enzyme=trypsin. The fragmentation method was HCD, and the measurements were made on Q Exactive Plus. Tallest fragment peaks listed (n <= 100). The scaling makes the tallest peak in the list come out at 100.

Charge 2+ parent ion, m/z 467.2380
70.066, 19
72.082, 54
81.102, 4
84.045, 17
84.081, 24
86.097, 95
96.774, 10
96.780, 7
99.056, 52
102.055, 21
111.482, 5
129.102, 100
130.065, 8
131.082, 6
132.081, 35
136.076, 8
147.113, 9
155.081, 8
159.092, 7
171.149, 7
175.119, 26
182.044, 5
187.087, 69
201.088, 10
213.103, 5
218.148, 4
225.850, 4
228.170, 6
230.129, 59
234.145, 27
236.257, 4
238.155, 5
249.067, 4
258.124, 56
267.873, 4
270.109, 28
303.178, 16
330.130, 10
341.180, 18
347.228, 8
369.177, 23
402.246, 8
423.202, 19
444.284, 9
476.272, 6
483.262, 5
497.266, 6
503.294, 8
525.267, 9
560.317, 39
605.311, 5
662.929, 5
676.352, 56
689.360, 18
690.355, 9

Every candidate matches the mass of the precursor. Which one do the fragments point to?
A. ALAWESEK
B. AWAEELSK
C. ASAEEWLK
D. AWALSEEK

B, i.e. AWAEELSK.

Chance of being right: 99%
Peaks accounted for:
  129.102 y1-H2O+
  86.097 L/I immonium
  230.129 a2+
  676.352 y6+
  258.124 b2+
  234.145 y2+
  84.081 K-NH3 immonium
  102.055 E immonium
  423.202 y7-NH3++
  84.045 E-H2O immonium
  330.130 internal-AEE
  147.113 y1+
  347.228 y3+
  159.092 W immonium
  476.272 y4+
  605.311 y5+
Another precursor seems to contribute: VKPGDVLEGTVQR [z=3] - y1+ 175.119, b2+ 228.170, y2+ 303.178, y3+ 402.246, y4+ 503.294, y5+ 560.317, y6+ 689.360